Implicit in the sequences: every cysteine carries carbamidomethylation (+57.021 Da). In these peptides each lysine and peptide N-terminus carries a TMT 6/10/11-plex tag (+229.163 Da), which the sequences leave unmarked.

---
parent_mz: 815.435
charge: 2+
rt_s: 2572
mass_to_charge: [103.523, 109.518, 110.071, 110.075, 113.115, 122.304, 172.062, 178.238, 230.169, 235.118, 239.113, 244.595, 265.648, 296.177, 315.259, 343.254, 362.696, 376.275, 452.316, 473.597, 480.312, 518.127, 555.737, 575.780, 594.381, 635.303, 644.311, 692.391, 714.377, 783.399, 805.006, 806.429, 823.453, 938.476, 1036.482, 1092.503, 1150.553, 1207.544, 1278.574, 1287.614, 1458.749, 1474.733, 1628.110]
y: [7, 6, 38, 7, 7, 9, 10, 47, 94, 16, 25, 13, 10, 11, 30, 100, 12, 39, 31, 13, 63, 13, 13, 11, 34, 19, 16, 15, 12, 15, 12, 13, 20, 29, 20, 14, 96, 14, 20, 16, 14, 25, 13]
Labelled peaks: y1 (376.275), y3 (594.381), y5 (823.453), y6 (938.476), y8 (1150.553), y8++ (575.780), y9 (1287.614), y9++ (644.311), b1 (343.254), b2 (480.312), b4 (692.391), b7 (1036.482), y9-H2O++ (635.303), a1 (315.259), a2 (452.316), precursor-H2O++ (806.429), int(HP) (235.118), imm. H (110.071), intact tag (230.169)
Suggested sequence: LHPDDNDFAK
Confidence in the match: secure, 99%
Could also be: none
Mods: only the fixed ones
Cleavages seen: 6 of 9
Species: Felis catus
Neutral mass: 1628.855 Da

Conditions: Sample source (organism): Felis catus. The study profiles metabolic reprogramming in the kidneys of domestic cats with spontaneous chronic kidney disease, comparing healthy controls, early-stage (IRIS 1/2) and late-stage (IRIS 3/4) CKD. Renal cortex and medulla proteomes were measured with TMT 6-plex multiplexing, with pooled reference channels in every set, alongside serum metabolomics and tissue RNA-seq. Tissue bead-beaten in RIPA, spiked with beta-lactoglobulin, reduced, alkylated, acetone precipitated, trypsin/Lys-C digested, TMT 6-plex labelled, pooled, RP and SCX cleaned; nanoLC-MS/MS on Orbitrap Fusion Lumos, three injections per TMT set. Sample conditions: material: kidney cortex. The sample was digested using trypsin. The experiment used Orbitrap Fusion Lumos as its mass spectrometer.